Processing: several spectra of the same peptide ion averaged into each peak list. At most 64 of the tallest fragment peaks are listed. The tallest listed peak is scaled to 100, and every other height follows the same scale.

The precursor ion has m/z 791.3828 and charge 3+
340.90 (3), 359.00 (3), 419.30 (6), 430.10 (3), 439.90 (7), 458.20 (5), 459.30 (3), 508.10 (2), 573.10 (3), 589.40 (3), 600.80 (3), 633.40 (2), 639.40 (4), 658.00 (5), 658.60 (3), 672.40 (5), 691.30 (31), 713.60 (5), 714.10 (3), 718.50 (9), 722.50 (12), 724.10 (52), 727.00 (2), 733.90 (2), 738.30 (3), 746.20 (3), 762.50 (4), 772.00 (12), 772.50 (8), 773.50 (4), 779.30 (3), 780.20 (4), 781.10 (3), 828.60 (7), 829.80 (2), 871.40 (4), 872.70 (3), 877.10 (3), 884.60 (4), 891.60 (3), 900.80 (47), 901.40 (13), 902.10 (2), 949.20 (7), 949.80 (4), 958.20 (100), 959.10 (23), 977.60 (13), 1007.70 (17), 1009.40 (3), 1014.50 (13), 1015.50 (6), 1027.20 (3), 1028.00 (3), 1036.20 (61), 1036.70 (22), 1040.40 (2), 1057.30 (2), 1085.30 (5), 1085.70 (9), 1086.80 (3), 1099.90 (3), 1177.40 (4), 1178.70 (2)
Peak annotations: y3 = 419.30, b5 = 458.20, y5 = 633.40, y10 2+ = 658.00, y18 3+ = 691.30, y11 2+ = 722.50, y19 3+ = 724.10, y12 2+ = 772.00, y13 2+ = 828.60, y15 2+ = 900.80, y16 2+ = 958.20, b18 2+ = 977.60, y17 2+ = 1007.70, y8 = 1014.50, y8 isotope = 1015.50, y18 2+ = 1036.20, y19 2+ = 1085.70
Sequence: SDVGVDGSLVEHYPHFVDMLR, probability 0.99
Modified residues: none
Chemical formula: C105H158N28O33S
Theoretical neutral mass: 2371.1267 Da
Intensity explained: 65%
Organism: Schizosaccharomyces pombe
Order taken from the database: S1-D2, G7-S8, H12-Y13, P14-F16, V17-D18, M19-R21

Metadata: Sample species: Schizosaccharomyces pombe. The experiment used CID for fragmentation. Expect fragment mass errors of up to 0.5 m/z.